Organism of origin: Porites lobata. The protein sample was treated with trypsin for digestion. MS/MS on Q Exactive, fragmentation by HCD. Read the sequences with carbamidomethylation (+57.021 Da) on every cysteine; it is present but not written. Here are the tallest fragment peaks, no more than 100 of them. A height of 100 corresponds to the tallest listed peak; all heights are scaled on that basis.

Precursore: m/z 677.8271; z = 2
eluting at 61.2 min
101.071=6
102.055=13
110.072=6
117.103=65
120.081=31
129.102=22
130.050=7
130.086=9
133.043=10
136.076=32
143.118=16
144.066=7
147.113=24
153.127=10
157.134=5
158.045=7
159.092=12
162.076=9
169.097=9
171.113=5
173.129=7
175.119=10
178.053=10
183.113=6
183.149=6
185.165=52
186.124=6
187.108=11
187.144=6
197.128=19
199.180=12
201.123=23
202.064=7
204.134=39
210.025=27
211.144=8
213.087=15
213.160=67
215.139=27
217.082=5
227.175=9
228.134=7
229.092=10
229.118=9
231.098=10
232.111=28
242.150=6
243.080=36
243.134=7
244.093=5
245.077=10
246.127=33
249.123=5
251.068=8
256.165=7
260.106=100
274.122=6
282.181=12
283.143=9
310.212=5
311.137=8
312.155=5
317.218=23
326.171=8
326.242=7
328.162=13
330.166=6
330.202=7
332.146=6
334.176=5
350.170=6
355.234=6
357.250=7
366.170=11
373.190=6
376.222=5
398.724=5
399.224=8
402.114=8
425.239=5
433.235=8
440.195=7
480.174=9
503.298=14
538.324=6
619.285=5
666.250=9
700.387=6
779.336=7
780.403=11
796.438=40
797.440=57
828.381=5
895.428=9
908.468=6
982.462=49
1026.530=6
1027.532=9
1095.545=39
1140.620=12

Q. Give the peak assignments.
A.
147.11 → y1 +K
204.13 → y2 +G
317.22 → y3 +L
503.30 → y4 +W
780.40 → y6 +NY
895.43 → y7 +D
982.46 → y8 +S
1095.55 → y9 +I
260.11 → b2 +VC
373.19 → b3 +I
129.10 → y1-H2O
130.09 → y1-NH3
186.12 → y2-H2O
187.11 → y2-NH3
619.29 → y10-H2O 2+
232.11 → a2
480.17 → internal SDNY
133.04 → immonium C(cam)
136.08 → immonium Y
159.09 → immonium W

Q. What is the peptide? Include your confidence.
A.
* VCISDNYWLGK: very strong

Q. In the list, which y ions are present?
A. y1, y2, y3, y4, y6, y7, y8 and y9.

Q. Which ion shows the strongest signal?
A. The annotation at m/z 260.106 is b2, which stands for the first 2 residues (VC), charge 1+.

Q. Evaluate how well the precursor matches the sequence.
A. Calculated m/z 677.8266 implies an error of +0.7 ppm.

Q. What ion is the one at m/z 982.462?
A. At m/z 982.462 the ion is y8, which denotes the last 8 residues (SDNYWLGK), charge 1+.